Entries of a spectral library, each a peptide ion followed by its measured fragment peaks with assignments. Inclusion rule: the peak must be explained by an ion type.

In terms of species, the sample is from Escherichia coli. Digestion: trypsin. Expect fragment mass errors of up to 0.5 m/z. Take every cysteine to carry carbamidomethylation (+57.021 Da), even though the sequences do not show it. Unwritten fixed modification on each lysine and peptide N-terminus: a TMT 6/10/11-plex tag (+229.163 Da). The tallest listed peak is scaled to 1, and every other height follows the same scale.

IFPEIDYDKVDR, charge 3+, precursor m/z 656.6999
315.4/0.04 = a1
343.3/0.12 = b1
373.9/0.42 = y4^2
490.3/0.13 = b2
491.4/0.05 = b2 M+1
513.1/1.00 = y6^2
627.0/0.25 = y8^2
716.4/0.12 = b4
717.3/0.05 = b4 M+1
740.3/0.15 = y10^2
829.5/0.03 = b5
840.3/0.05 = b10^2
897.4/0.24 = b11^2
944.5/0.31 = b6
945.5/0.22 = b6 M+1
1222.7/0.07 = b8
1223.7/0.05 = b8 M+1
Confidence in the match: very strong